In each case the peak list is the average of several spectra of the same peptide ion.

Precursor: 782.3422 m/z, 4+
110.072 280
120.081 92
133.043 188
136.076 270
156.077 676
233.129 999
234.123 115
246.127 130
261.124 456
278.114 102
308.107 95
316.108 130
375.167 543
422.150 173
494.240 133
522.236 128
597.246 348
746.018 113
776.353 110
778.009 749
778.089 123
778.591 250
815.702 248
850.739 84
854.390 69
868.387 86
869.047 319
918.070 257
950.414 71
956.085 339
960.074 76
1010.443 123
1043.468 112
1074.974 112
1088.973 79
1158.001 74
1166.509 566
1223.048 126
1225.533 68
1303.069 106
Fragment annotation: 233.129 a2; 778.009 y20^3; 156.077 y1; 1166.509 y20^2; 375.167 b3; 261.124 b2; 597.246 y5; 956.085 y24^3; 869.047 y22^3; 110.072 Imm-H; 136.076 Imm-Y; 918.070 y23^3; 815.702 y21^3; 133.043 Imm-C(cam); 422.150 int NFC[Carbamidomethyl]; 494.240 a4; 316.108 y2; 522.236 b4; 1223.048 y21^2; 1010.443 y25^3; 778.089 prec-17^4; 1303.069 y22^2; 278.114 int YN; 308.107 int FC[Carbamidomethyl]; 120.081 Imm-F; 1158.001 y20-17^2
Peptide: PYNFC[Carbamidomethyl]LPSLSC[Carbamidomethyl]RTSC[Carbamidomethyl]SSRPC[Carbamidomethyl]VPPSC[Carbamidomethyl]H [0.90]
Modifications: carbamidomethylation on C5, carbamidomethylation on C11, carbamidomethylation on C15, carbamidomethylation on C20 and carbamidomethylation on C25
Chemical formula: C129H200N40O41S5
Order not fixed by the main ion series: P7-V21, P22-S24

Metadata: Taxon: Homo sapiens. The fragments were produced by HCD.